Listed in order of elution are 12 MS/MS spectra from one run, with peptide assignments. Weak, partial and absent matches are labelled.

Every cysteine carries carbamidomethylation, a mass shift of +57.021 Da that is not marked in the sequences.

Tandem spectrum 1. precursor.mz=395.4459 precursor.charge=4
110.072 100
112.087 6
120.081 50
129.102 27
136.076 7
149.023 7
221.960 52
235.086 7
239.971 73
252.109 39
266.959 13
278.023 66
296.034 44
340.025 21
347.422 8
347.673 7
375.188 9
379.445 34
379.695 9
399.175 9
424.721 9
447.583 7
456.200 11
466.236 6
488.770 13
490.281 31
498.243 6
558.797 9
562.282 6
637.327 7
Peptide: HNFGM(+15.99)ARPEGYRK
Match confidence: 90%
Bond coverage: 4 of 12
Protein's organism: Caulobacter vibrioides
Peak annotations:
ion	m/z
immonium H	110.072
immonium F	120.081
b2	252.109
p-CH4SO(4+)	379.445
y1-H2O	129.102
y8(2+)	488.770
b4	456.200
p-CH4SO(4+) M+1	379.695
b3	399.175
y9(3+)	375.188
b2-NH3	235.086
immonium Y	136.076
y9(2+)	562.282
immonium R-NH3	112.087

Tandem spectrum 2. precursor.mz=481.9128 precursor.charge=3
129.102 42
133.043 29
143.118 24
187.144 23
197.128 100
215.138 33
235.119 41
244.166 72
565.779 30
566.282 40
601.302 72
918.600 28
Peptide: ELAGLCGEKQNPK
Match confidence: 90%
Bond coverage: 3 of 12
Protein's organism: Caulobacter vibrioides
Peak annotations:
ion	m/z
y2	244.166
y11(2+)	601.302
y1-H2O	129.102
y4-NH3(2+)	235.119
y10(2+) M+1	566.282
a2	215.138
y10(2+)	565.779
immonium C(cam)	133.043

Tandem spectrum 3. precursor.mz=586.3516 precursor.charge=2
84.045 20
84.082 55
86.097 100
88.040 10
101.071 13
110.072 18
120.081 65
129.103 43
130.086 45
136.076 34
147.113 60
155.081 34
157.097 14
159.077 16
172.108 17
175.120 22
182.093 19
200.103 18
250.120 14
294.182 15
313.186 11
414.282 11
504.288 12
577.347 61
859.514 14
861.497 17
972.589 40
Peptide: QALNVRPVFK
Match confidence: 90%
Bond coverage: 4 of 9
Protein's organism: Caulobacter vibrioides
Peak annotations:
ion	m/z
immonium L/I	86.097
immonium F	120.081
p-H2O(2+)	577.347
y1	147.113
immonium K-NH3	84.082
y1-NH3	130.086
y1-H2O	129.103
y8	972.589
immonium Q-NH3	84.045
b2-H2O	182.093
b2	200.103
b8-NH3	861.497
a2	172.108
y2	294.182
y7	859.514
a1	101.071
b9-H2O(2+)	504.288
b3	313.186

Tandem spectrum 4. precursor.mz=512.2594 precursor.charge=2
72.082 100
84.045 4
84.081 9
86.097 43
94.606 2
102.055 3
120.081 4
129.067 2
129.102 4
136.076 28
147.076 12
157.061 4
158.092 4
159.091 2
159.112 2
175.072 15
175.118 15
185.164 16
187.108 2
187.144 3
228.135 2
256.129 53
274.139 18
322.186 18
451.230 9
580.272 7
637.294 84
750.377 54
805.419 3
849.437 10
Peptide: SSVIGEEFR
Match confidence: 99%
Bond coverage: 7 of 8
Protein's organism: Caulobacter vibrioides
Peak annotations:
ion	m/z
immonium V	72.082
y5	637.294
y6	750.377
b3-H2O	256.129
immonium L/I	86.097
y2	322.186
b3	274.139
b2	175.072
y1	175.118
a2	147.076
y7	849.437
y3	451.230
y4	580.272
y1-NH3	158.092
immonium F	120.081
immonium E-H2O	84.045
b2-H2O	157.061
immonium E	102.055
int SV-CO	159.112
int SV	187.108

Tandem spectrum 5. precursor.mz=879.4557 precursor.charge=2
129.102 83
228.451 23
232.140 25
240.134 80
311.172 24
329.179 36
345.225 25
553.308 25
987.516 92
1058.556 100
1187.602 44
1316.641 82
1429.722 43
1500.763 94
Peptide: EKALEEAGEQASVALGR
Match confidence: 99%
Bond coverage: 8 of 16
Protein's organism: Caulobacter vibrioides
Peak annotations:
ion	m/z
y11	1058.556
y15	1500.763
y10	987.516
y13	1316.641
b2-H2O	240.134
y12	1187.602
y14	1429.722
b3	329.179
y2	232.140
y3	345.225
b3-H2O	311.172

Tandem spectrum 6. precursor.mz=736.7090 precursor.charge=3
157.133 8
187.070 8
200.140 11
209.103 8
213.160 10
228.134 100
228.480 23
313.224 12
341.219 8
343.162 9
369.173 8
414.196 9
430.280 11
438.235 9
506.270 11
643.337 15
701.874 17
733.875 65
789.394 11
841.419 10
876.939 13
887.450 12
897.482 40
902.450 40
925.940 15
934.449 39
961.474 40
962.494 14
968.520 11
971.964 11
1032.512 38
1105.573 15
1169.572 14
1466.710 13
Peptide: GGLIDASQPTVHAPTM(+15.99)GEALAR
Match confidence: 90%
Bond coverage: 9 of 21
Protein's organism: Caulobacter vibrioides
Peak annotations:
ion	m/z
b3	228.134
y14(2+)	733.875
y9	961.474
y18-CH4SO(2+)	902.450
y9-CH4SO	897.482
y18(2+)	934.449
y10	1032.512
y14-CH4SO(2+)	701.874
y11-CH4SO	1105.573
y18-NH3(2+)	925.940
y11	1169.572
y17(2+)	876.939
a4	313.224
int PTVHA	506.270
y10-CH4SO	968.520
y4	430.280
y15-NH3(2+)	789.394
a3	200.140
y16(2+)	841.419
b5-H2O	438.235
int SQPT	414.196
int DA	187.070
b4	341.219
int HA	209.103

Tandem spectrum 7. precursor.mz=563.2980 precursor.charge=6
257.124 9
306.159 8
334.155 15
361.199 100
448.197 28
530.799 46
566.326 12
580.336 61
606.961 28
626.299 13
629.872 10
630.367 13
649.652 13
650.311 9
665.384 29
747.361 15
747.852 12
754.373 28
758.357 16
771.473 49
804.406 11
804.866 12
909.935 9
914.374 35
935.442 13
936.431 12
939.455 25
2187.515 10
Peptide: KVGVKHPDQAVVAVAGPIDHGQVHMTNLDWR
Match confidence: 90%
Bond coverage: 12 of 30
Protein's organism: Caulobacter vibrioides
Peak annotations:
ion	m/z
y2	361.199
b11(2+)	580.336
b10(2+)	530.799
b13(2+)	665.384
y15(3+)	606.961
y12(2+)	747.361
y17(3+)	649.652
y7	935.442
y13(2+)	804.866
y6	804.406
b12(2+)	629.872
y10(2+)	650.311
y15(2+)	909.935

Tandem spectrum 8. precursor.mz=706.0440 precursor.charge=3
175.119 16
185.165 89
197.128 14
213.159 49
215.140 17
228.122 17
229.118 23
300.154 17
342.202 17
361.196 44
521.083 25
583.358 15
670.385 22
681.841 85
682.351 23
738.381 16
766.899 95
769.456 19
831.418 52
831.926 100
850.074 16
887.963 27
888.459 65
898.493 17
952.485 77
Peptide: LVELEGLGGRYPSQLSGGQR
Match confidence: 90%
Bond coverage: 7 of 19
Protein's organism: Caulobacter vibrioides
Peak annotations:
ion	m/z
y16(2+) M+1	831.926
y15(2+)	766.899
a2	185.165
y13(2+)	681.841
y18(2+)	952.485
y16(2+)	831.418
b2	213.159
y17(2+)	887.963
int VE	229.118
int LEG	300.154
b3	342.202
y14(2+)	738.381
y1	175.119

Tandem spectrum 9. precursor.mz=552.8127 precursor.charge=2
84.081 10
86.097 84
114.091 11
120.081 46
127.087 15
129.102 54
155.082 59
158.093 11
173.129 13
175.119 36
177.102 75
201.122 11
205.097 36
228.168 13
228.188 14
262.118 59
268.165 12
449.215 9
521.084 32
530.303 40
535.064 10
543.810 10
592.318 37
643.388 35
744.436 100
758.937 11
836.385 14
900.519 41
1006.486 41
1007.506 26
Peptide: GFGVTLGNALR
Match confidence: 99%
Bond coverage: 6 of 10
Protein's organism: Caulobacter vibrioides
Peak annotations:
ion	m/z
y7	744.436
immonium L/I	86.097
a2	177.102
b3	262.118
immonium F	120.081
y9	900.519
y5	530.303
y1	175.119
b2	205.097
y6	643.388
int VT-CO	173.129
int VT	201.122
y1-NH3	158.093
p-H2O(2+)	543.810

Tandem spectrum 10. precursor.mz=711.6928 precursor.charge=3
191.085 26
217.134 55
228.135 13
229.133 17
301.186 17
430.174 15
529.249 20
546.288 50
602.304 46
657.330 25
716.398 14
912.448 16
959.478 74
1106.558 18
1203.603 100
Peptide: SMTGAVVGVQPFGGEGLSGTGPK
Match confidence: 90%
Bond coverage: 6 of 22
Protein's organism: Caulobacter vibrioides
Peak annotations:
ion	m/z
y13	1203.603
y11	959.478
y6	546.288
y13(2+)	602.304
a2	191.085
y14-H2O(2+)	657.330
b6-H2O	529.249
y12	1106.558
y3	301.186
b10-H2O	912.448
b5-H2O	430.174
y8	716.398
int VQ	228.135

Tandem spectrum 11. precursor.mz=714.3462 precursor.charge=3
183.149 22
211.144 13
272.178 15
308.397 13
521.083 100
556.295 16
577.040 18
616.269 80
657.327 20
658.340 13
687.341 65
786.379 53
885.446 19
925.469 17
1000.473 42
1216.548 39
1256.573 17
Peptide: RDTENVPLSEDVETYFAR
Match confidence: 90%
Bond coverage: 5 of 17
Protein's organism: Caulobacter vibrioides
Peak annotations:
ion	m/z
b5	616.269
y6	786.379
y8	1000.473
y10	1216.548
int PL-CO	183.149
y7	885.446
b8	925.469
b11	1256.573
int PL	211.144

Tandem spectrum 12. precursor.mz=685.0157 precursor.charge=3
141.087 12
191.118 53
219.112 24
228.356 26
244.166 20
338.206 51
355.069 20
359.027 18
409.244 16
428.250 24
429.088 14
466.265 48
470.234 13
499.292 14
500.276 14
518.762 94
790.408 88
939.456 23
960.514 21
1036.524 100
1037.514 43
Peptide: AFADTGLLDIPPAAHAWMR
Match confidence: 60%
Next best: something unlisted (40%)
Peak annotations:
ion	m/z
y9	1036.524
y9(2+)	518.762
a2	191.118
b2	219.112
y8	939.456
y8(2+)	470.234

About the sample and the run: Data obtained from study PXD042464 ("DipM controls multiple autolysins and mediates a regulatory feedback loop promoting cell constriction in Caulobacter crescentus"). Sample source (organism): Caulobacter vibrioides. The study maps protein interaction partners of the cell-division regulator DipM and its autolysin targets in Caulobacter crescentus by crosslinking co-immunoprecipitation and mass spectrometry. These runs belong to the SdpA-FLAG bait experiment, in which the FLAG-tagged lytic transglycosylase SdpA is compared with an untagged SdpA control strain. Enzyme used for proteolysis: trypsin. Mass spectrometer Q Exactive Plus, fragmentation HCD.